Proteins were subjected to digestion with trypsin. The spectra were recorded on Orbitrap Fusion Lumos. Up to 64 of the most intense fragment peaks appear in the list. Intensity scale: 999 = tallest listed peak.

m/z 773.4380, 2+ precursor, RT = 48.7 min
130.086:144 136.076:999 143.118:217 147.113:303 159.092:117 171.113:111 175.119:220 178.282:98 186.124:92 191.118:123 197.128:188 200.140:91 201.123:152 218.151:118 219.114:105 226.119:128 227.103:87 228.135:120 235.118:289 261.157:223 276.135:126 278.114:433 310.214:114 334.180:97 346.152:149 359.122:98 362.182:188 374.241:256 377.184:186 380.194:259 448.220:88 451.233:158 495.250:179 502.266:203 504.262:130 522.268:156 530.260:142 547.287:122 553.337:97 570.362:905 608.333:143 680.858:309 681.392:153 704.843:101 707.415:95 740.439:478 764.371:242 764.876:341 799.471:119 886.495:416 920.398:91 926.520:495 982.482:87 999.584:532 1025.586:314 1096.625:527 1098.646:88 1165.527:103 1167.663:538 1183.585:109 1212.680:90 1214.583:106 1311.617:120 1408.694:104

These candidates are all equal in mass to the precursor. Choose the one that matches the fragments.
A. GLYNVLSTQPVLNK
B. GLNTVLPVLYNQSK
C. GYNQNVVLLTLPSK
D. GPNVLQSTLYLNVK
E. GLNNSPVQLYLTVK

A
Totals of matched b and y ions: 13 for A, 2 for B, 1 for C, 1 for D and 2 for E.

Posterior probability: 99%
Identified fragments:
mz,ion
147.113,y1
261.157,y2
374.241,y3
570.362,y5
799.471,y7
886.495,y8
999.584,y9
1098.646,y10
1212.680,y11
171.113,b2
334.180,b3
448.220,b4
547.287,b5
130.086,y1-17
553.337,y5-17
681.392,y6-17
530.260,b5-17
143.118,a2
310.214,internal PVL
377.184,internal YNV
136.076,Y immonium